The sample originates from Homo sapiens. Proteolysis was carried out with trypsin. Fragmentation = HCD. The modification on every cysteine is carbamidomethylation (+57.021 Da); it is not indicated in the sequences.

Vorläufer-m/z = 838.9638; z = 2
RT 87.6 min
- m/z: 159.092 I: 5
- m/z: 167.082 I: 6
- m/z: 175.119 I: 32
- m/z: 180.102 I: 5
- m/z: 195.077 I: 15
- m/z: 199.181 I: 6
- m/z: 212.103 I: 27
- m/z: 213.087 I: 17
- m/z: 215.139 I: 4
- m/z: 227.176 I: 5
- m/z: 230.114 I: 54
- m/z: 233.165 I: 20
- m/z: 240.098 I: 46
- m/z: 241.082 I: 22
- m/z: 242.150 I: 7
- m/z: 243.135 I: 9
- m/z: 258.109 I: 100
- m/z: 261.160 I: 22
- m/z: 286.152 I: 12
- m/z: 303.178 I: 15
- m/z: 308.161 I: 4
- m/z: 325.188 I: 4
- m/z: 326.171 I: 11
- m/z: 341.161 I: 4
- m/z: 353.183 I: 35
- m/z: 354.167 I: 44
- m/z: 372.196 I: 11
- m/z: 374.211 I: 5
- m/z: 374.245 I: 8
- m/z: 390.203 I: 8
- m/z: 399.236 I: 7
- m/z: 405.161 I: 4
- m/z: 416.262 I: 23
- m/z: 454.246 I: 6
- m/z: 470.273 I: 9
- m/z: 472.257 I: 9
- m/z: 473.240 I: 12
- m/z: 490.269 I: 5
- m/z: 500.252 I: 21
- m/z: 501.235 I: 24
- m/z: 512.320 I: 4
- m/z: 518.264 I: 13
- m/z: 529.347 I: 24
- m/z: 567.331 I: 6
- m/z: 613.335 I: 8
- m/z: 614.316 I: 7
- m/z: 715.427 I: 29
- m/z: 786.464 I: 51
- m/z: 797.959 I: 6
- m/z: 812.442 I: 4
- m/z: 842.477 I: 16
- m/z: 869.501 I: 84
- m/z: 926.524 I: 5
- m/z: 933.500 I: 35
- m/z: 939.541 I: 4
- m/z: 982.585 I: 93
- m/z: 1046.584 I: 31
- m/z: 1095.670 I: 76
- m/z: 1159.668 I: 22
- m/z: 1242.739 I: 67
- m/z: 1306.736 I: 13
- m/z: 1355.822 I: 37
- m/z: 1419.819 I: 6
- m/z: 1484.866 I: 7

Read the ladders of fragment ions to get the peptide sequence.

Precursor m/z 838.9638, charge 2+, neutral mass 1675.913 Da.

y-ion series, C-terminus onward, starting at 19.018 (water plus a proton):
y1 175.119: +156.101 = R
y2 303.178: +128.059 = Q
y3 416.262: +113.084 = L/I
y4 529.347: +113.085 = L/I
y5 715.427: +186.080 = W
y6 786.464: +71.037 = A
y7 933.500: +147.036 = M(+15.99)
y8 1046.584: +113.084 = L/I
y9 1159.668: +113.084 = L/I
y10 1306.736: +147.068 = F
y11 1419.819: +113.083 = L/I
From the last y ion up to MH+: 257.10 = a gap, perhaps A + W, or C(+57.02) + P, or E + Q

b series, reading in from the N-terminus, initial value a proton (1.007):
b2 258.109: +257.102 = a gap, perhaps A + W, or C(+57.02) + P, or E + Q
b4 518.264: +260.155 = a gap, perhaps F + L/I

Result: <257.102>LFLLM(+15.99)AWLLQR, incomplete where a mass is shown. I and L are not distinguished.

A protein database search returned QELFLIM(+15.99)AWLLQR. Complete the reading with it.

QE weighs 257.101, for the gap of 257.102.
Whole peptide: calculated 1675.912 Da, measured 1675.913.

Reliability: almost certain
Peak assignments:
ion	m/z
y1	175.119
y2	303.178
y3	416.262
y4	529.347
y5	715.427
y6	786.464
y7	933.500
y8	1046.584
y9	1159.668
y10	1306.736
y11	1419.819
b2	258.109
b4	518.264
y2-NH3	286.152
y3-NH3	399.236
y4-NH3	512.320
y7-CH4SO	869.501
y8-CH4SO	982.585
y9-CH4SO	1095.670
y10-CH4SO	1242.739
y11-CH4SO	1355.822
y12-CH4SO	1484.866
b2-H2O	240.098
b2-NH3	241.082
b3-H2O	353.183
b3-NH3	354.167
b4-H2O	500.252
b4-NH3	501.235
b5-H2O	613.335
b5-NH3	614.316
a2	230.114
a4	490.269
internal-LI-CO	199.181
internal-EL-CO	215.139
internal-LI	227.176
internal-LF-CO	233.165
internal-LQ	242.150
internal-EL	243.135
internal-LF	261.160
internal-LIM(+15.99)	374.211
internal-LFL	374.245
internal-ELF	390.203
internal-M(+15.99)AW	405.161
imm. W	159.092